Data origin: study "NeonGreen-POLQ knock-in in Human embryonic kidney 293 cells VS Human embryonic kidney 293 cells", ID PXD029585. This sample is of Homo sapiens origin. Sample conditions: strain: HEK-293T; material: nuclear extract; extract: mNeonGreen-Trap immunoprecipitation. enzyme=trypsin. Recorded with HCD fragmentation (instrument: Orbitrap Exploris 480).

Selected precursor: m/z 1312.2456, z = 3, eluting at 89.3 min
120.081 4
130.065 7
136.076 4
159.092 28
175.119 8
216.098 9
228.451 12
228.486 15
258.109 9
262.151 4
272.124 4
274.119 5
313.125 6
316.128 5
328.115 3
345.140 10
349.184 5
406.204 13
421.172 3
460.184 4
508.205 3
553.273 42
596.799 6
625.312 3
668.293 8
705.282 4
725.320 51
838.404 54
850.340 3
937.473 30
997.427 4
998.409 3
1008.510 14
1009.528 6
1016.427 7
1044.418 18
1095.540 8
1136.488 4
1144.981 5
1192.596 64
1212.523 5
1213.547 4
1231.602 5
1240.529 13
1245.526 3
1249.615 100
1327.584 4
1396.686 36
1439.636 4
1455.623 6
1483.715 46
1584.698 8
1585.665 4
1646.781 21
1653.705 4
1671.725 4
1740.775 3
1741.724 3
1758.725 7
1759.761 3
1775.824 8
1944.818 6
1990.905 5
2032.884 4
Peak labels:
175.119  y1
262.151  y2
349.184  y3
406.204  y4
553.273  y5
668.293  y6
725.320  y7
838.404  y8
937.473  y9
1008.510  y10
1095.540  y11
1192.596  y12
596.799  y12²⁺
1249.615  y13
625.312  y13²⁺
1396.686  y14
1483.715  y15
1646.781  y16
1775.824  y17
1990.905  y19
460.184  b4
850.340  b7
1044.418  b9
1240.529  b11
1327.584  b12
1455.623  b13
1758.725  b16
1944.818  b17
1016.427  b18²⁺
1144.981  b20²⁺
1231.602  y13-H2O
313.125  b3-H2O
1653.705  b15-H2O
1741.724  b16-NH3
216.098  SQ internal
258.109  EQ internal
274.119  SW internal
316.128  WE internal
345.140  SQE internal
421.172  QEY internal
508.205  SQEY internal
120.081  immonium F
136.076  immonium Y
159.092  immonium W
Assignment: GSWEQDFGHPVSQESSWSQEYSFGPSAVLGDFGSSR
Chance of being right: 99%
Close rivals: -
PTMs: none
Formula: C174H240N46O60
Calculated monoisotopic mass: 3933.7143 Da
Share of listed intensity explained: 87%
Organism: Homo sapiens
Neutral mass: 3933.715 Da